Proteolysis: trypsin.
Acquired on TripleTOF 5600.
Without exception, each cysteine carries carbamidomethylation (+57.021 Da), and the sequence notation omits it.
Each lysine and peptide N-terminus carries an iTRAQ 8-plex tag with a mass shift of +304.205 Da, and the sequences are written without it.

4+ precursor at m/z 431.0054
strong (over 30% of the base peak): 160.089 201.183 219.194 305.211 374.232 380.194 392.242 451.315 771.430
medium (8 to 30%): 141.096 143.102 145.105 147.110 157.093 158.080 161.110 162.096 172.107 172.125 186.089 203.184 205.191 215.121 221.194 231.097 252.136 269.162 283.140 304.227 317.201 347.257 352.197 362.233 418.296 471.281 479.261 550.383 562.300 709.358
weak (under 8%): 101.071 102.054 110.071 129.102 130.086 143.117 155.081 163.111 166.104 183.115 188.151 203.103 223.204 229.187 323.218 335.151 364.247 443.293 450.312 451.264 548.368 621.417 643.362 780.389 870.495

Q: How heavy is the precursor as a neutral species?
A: 1719.992 Da, which is the difference m/z − 1.00728 multiplied by 4.

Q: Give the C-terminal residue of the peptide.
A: K = lysine.

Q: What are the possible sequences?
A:
1. SPPGQVTEAVK [99%]

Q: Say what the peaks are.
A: 101.071 = immonium Q | 102.054 = immonium E | 283.140 = internal PGQ | 305.211 = intact tag | 364.247 = a1 | 392.242 = b1 | 451.315 = y1 | 471.281 = b2-H2O | 479.261 = internal PPGQV | 550.383 = y2 | 621.417 = y3 | 643.362 = b4 | 771.430 = b5 | 870.495 = b6

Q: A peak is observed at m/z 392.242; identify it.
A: m/z 392.242 is assigned as b1, that is, the first residue (S), charge 1+.